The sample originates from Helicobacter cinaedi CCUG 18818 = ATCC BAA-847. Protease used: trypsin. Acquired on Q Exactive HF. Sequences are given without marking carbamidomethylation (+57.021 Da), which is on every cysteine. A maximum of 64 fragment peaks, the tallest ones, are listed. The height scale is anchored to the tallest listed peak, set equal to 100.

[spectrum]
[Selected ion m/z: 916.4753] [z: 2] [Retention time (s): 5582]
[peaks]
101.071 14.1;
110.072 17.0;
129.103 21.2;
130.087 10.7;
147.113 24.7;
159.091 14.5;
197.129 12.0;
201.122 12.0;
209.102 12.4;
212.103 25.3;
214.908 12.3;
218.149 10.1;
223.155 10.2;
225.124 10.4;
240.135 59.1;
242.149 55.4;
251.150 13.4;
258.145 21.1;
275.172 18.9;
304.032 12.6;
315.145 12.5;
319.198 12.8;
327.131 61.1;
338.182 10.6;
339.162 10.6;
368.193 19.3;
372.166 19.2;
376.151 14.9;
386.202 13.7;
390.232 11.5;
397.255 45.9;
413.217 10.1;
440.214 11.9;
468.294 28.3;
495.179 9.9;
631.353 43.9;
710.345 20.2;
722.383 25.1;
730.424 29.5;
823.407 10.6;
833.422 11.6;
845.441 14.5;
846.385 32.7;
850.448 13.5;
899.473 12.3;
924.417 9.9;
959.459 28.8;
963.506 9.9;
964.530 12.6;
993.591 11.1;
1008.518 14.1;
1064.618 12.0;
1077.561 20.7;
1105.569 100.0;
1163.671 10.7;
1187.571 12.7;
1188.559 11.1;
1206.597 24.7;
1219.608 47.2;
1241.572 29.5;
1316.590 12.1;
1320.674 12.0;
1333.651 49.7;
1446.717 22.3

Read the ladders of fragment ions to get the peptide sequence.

The precursor ion (m/z 916.4753, charge 2+) has a neutral mass of 1830.936 Da.

Reading from the C-terminal end, the y series starts at water plus a proton (19.018):
y1 147.113: +128.095 = K
y3 397.255: +250.142 = a gap (could be H + L/I, in either order)
y4 468.294: +71.039 = A
y5 631.353: +163.059 = Y
y6 730.424: +99.071 = V
y7 845.441: +115.017 = D
y8 1008.518: +163.077 = Y
y9 1105.569: +97.051 = P
y10 1219.608: +114.039 = N
y11 1333.651: +114.043 = N
Whole peptide (MH+) minus the last y ion: 498.29 = an open gap

Start at 1.007 (a proton) and follow the b series from the N-terminus:
b? 258.145: +257.138 = a gap (could be E + K, or R + T, in either order)
b? 386.202: +128.057 = Q

Across the two ladders, b 386.202 to the complement of y 1333.651: 113.10 = L/I

So far the sequence reads <257.138>QLNNPYDVYA<250.142>K, with masses in place of the unread parts. Leu and Ile weigh the same, so both are written L.

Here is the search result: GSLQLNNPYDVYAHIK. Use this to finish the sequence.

257.138 = GSL (calculated 257.138)
250.142 = HI (calculated 250.143)
Total: 1830.926 Da calculated, 1830.936 Da from the precursor.

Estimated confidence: very strong, 99%
Interpreted peaks:
101.07: Imm-Q
110.07: Imm-H
129.10: y1-H2O
130.09: y1-NH3
147.11: y1
201.12: internal-SL
209.10: internal-AH
212.10: internal-NP
223.16: internal-HI-CO
240.14: b3-H2O
242.15: internal-LQ
251.15: internal-HI
258.15: b3
368.19: b4-H2O
372.17: internal-YAH
376.15: internal-PYD
386.20: b4
397.26: y3
468.29: y4
631.35: y5
710.35: b7-NH3
730.42: y6
845.44: y7
1008.52: y8
1105.57: y9
1219.61: y10
1333.65: y11